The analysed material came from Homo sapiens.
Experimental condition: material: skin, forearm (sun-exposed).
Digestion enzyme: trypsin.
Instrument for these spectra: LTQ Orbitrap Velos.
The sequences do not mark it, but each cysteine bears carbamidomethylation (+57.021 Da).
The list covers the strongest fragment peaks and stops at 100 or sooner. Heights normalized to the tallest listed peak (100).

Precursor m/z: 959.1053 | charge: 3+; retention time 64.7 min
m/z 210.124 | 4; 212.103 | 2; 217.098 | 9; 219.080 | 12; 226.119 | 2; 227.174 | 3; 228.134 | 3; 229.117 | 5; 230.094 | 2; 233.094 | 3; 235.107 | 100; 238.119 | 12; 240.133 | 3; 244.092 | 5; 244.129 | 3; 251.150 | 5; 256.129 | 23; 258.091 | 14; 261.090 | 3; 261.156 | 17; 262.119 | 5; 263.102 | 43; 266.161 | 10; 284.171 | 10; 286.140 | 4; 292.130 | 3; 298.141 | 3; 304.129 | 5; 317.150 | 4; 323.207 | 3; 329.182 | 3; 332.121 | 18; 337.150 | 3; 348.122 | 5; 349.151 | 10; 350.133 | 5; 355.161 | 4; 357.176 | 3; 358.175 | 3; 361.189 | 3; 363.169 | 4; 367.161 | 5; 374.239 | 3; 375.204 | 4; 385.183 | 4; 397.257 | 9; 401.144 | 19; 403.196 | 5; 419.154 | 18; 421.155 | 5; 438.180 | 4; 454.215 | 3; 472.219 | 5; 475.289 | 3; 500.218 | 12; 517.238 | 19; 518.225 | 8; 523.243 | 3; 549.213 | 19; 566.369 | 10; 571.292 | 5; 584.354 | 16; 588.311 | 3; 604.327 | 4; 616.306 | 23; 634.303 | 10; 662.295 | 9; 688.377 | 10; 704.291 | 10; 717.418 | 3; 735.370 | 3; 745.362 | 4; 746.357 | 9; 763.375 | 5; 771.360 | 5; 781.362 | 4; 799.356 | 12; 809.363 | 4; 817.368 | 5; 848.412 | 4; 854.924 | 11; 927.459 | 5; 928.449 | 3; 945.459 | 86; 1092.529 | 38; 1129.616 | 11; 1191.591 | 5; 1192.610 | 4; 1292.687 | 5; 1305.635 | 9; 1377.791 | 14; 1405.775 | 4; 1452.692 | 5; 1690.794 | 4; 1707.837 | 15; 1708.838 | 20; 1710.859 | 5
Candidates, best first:
1) DFSSVEGVSMEPGTFNVFPCYQLHK (prob. 0.99)
Formula: C129H187N31O40S2
Calculated monoisotopic mass: 2874.2993 Da
Mass error: -1.8 ppm
Observed mass: 2874.294 Da
Order not shown by the fragments: D1-F2, S4-E11, P12-T14, Y21-Q22, H24-K25
Peak assignments:
  219.080 internal SM
  226.119 internal GVS-H2O
  229.117 internal VE
  230.094 internal PC-CO
  233.094 internal ME-CO
  235.107 a(2)
  238.119 internal PGT-H2O
  244.129 internal GVS
  251.150 internal LH
  256.129 internal PGT
  258.091 internal PC
  261.090 internal ME
  262.119 internal FN
  263.102 b(2)
  266.161 y(2)-H2O
  284.171 y(2)
  286.140 internal VEG
  292.130 internal YQ
  332.121 b(3)-H2O
  348.122 internal SME
  350.133 b(3)
  361.189 internal FNV
  397.257 y(3)
  403.196 internal PGTF
  419.154 b(4)-H2O
  421.155 internal PCY
  517.238 internal PGTFN
  518.225 b(5)-H2O
  549.213 internal PCYQ
  616.306 internal PGTFNV
  662.295 internal PCYQL
  688.377 y(5)
  704.291 b(7)-H2O
  799.356 internal PCYQLH
  848.412 y(6)
  945.459 y(7)
  1092.529 y(8)
  1191.591 y(9)
  1305.635 y(10)
  1452.692 y(11)
  1690.794 y(14)-NH3
  1707.837 y(14)
  1708.838 y(14) isotope
Further peaks fit a co-eluting peptide: VGLNELYNGQILETIGGK (2+, m/z 959.52): y(3) 261.156, y(4) 374.239, y(5) 475.289, y(6) 604.327, y(11) 1129.616, y(12) 1292.687, y(13) 1405.775